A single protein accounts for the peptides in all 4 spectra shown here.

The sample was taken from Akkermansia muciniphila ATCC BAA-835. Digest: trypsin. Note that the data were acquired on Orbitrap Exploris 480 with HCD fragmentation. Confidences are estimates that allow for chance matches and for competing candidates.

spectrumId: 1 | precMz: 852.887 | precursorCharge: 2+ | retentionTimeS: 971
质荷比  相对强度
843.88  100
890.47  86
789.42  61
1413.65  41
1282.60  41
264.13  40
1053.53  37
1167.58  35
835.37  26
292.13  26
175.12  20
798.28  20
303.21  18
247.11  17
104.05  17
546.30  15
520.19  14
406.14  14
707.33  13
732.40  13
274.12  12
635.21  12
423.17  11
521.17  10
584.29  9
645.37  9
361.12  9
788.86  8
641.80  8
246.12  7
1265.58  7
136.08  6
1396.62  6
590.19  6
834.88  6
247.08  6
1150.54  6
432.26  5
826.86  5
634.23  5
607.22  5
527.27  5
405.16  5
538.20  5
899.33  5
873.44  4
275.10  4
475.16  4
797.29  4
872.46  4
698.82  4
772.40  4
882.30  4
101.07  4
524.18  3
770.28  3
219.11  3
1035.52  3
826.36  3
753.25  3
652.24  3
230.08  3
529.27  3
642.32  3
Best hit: QYMDNYTGSVNEKR
Certainty: secure
Assignments:
- 843.88: precursor-H2O++
- 890.47: y8+
- 789.42: y7+
- 1413.65: y12+
- 1282.60: y11+
- 264.13: a2+
- 1053.53: y9+
- 1167.58: y10+
- 292.13: b2+
- 175.12: y1+
- 798.28: b6-NH3+
- 303.21: y2+
- 104.05: immonium M
- 546.30: y4+
- 520.19: b4-H2O+
- 406.14: b3-NH3+
- 707.33: y12++
- 732.40: y6+
- 274.12: b2-H2O+
- 635.21: b5-NH3+
- 423.17: b3+
- 521.17: b4-NH3+
- 584.29: y10++
- 645.37: y5+
- 361.12: int. MDN
- 788.86: y13++
- 641.80: y11++
- 1265.58: y11-NH3+
- 136.08: immonium Y
- 1396.62: y12-NH3+
- 247.08: int. MD
- 1150.54: y10-NH3+
- 432.26: y3+
- 634.23: b5-H2O+
- 527.27: y9++
- 405.16: b3-H2O+
- 538.20: b4+
- 899.33: b7-NH3+
- 873.44: y8-NH3+
- 275.10: b2-NH3+
- 797.29: b6-H2O+
- 872.46: y8-H2O+
- 698.82: y12-NH3++
- 772.40: y7-NH3+
- 101.07: a1+
- 524.18: int. YMDN
- 1035.52: y9-H2O+
- 652.24: b5+
- 230.08: int. DN
- 529.27: y4-NH3+

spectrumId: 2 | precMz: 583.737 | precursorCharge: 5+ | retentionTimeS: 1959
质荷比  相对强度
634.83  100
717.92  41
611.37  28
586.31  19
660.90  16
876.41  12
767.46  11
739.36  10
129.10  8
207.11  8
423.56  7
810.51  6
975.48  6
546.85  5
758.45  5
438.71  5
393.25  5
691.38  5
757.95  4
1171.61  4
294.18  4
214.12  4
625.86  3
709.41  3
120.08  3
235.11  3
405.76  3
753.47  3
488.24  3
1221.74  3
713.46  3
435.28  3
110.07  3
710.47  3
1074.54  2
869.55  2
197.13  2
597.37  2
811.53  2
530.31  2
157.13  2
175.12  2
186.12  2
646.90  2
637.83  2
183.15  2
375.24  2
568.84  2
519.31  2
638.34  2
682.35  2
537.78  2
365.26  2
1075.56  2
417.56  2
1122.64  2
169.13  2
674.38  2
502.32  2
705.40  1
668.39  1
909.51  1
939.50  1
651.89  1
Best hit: ALKQLRPLTAEVNVLPPVVHGSAMFAR
Certainty: secure
Assignments:
- 634.83: y12++
- 717.92: b13++
- 611.37: b11++
- 586.31: y11++
- 660.90: b12++
- 876.41: y8+
- 767.46: b14++
- 739.36: y7+
- 423.56: y12+++
- 975.48: y9+
- 546.85: b10++
- 758.45: b14-H2O++
- 438.71: y8++
- 393.25: int. PPVV
- 691.38: y13++
- 1171.61: y11+
- 294.18: int. PPV
- 214.12: int. VN
- 709.41: b13-NH3++
- 120.08: immonium F
- 488.24: y9++
- 1221.74: b11+
- 110.07: immonium H
- 710.47: b6+
- 197.13: int. PV
- 530.31: int. PPVVH
- 157.13: a2+
- 175.12: y1+
- 186.12: int. VN-CO
- 537.78: y10++
- 169.13: int. PV-CO
- 651.89: b12-H2O++

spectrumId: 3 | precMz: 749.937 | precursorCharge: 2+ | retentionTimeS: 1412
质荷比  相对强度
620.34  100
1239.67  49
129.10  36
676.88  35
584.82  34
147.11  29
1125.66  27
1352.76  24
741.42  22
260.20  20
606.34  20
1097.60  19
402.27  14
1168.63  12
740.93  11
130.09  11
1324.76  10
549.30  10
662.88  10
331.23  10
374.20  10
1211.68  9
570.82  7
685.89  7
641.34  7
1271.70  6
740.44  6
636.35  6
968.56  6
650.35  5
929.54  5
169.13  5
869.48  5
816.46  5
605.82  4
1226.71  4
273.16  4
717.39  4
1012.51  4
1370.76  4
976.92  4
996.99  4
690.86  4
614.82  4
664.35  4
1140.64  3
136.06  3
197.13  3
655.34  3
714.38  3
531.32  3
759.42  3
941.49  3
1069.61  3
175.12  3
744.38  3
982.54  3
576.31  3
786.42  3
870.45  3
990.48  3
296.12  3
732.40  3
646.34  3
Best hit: KVGALRDEVEAAIK
Certainty: secure
Assignments:
- 620.34: b12++
- 1239.67: b12+
- 129.10: y1-H2O+
- 676.88: b13++
- 584.82: b11++
- 147.11: y1+
- 1352.76: b13+
- 741.42: precursor-NH3++
- 260.20: y2+
- 1097.60: b10+
- 402.27: y4+
- 1168.63: b11+
- 740.93: precursor-H2O++
- 130.09: y1-NH3+
- 1324.76: a13+
- 549.30: b10++
- 331.23: y3+
- 1211.68: a12+
- 685.89: y13++
- 1271.70: y12+
- 740.44: b7+
- 636.35: y12++
- 968.56: b9+
- 869.48: b8+
- 1370.76: y13+
- 1140.64: a11+
- 531.32: y5+
- 759.42: y7+
- 1069.61: a10+
- 576.31: b11-NH3++

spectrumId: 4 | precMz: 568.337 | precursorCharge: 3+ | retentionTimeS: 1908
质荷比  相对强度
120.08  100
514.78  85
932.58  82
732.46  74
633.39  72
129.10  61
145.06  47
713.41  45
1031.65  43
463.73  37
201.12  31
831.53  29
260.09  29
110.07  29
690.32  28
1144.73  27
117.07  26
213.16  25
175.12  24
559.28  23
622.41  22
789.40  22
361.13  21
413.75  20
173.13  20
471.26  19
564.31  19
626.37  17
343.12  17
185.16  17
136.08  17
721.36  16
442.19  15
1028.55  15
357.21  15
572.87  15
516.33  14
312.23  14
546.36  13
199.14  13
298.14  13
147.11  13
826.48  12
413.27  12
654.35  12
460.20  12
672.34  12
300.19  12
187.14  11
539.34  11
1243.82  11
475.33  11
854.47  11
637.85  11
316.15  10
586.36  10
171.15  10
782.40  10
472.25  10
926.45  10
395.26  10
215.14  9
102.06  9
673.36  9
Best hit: SGDTVVLVTVVSATKVK
Certainty: secure
Assignments:
- 932.58: y9+
- 732.46: y7+
- 633.39: y6+
- 129.10: y1-H2O+
- 145.06: b2+
- 1031.65: y10+
- 201.12: int. TV
- 831.53: y8+
- 260.09: b3+
- 1144.73: y11+
- 117.07: a2+
- 213.16: int. VL
- 559.28: b6+
- 622.41: y12++
- 361.13: b4+
- 173.13: int. TV-CO
- 343.12: b4-H2O+
- 185.16: int. VL-CO
- 442.19: b5-H2O+
- 572.87: y11++
- 516.33: y10++
- 312.23: int. VVL
- 546.36: y5+
- 199.14: int. VV
- 298.14: int. DTV-H2O
- 147.11: y1+
- 413.27: int. TVVL
- 654.35: b7-H2O+
- 460.20: b5+
- 300.19: int. TVV
- 1243.82: y12+
- 475.33: y4+
- 854.47: b9-H2O+
- 316.15: int. DTV
- 171.15: int. VV-CO

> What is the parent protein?
Polyribonucleotide nucleotidyltransferase (pnp, B2UNA9).

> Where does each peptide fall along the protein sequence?
SGDTVVLVTVVSATKVK (34-50), KVGALRDEVEAAIK (268-281), ALKQLRPLTAEVNVLPPVVHGSAMFAR (319-345), QYMDNYTGSVNEKR (363-376).

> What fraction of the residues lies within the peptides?
Coverage: 72 of 714 residues, 10%.